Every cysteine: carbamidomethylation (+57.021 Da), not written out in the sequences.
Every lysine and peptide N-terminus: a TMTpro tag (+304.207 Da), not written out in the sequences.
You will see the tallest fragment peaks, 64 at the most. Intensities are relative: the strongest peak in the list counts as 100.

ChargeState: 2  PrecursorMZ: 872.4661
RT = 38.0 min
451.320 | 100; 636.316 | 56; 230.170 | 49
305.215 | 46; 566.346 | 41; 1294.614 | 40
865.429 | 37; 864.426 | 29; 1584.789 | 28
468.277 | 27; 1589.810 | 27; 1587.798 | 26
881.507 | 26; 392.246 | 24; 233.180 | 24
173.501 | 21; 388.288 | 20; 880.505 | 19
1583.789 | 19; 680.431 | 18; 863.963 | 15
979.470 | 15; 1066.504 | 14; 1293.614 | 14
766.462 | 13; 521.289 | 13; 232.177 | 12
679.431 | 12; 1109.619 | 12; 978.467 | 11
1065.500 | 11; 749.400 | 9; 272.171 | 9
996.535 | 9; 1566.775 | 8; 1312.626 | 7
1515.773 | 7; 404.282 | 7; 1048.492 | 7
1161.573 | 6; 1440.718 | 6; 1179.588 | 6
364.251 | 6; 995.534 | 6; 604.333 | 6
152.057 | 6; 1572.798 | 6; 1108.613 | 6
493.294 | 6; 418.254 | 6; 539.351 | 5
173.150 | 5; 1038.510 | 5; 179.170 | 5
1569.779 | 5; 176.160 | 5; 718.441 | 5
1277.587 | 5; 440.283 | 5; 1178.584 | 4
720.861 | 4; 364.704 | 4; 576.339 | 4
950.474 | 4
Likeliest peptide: SEDLDNSIDK
Probability correct: 99%
Molecular formula: C61[13C]14H124N14[15N]4O28 | Calculated monoisotopic mass: 1742.9184 Da | Precursor mass error: -0.4 ppm | Intensity explained: 44% | Bond coverage: 9 of 9 | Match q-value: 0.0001 | Taxon: Rattus norvegicus | Order not fixed by the main ion series: none
Marked peaks: [(451.320, "y_1"), (636.316, "b_3"), (305.215, "whole tag"), (566.346, "y_2"), (864.426, "b_5"), (392.246, "b_1"), (880.505, "y_5"), (1066.504, "b_7 isotope"), (1293.614, "b_9"), (766.462, "y_4"), (521.289, "b_2"), (679.431, "y_3"), (978.467, "b_6"), (1065.500, "b_7"), (749.400, "b_4"), (1179.588, "b_8 isotope"), (364.251, "a_1"), (995.534, "y_6"), (1108.613, "y_7"), (493.294, "a_2"), (1178.584, "b_8"), (950.474, "a_6")]

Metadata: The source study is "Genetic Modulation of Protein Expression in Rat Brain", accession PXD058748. Organism of origin: Rattus norvegicus. Recorded for this sample: material: whole brain. Protein cleavage by trypsin. These are HCD spectra acquired on Orbitrap Fusion.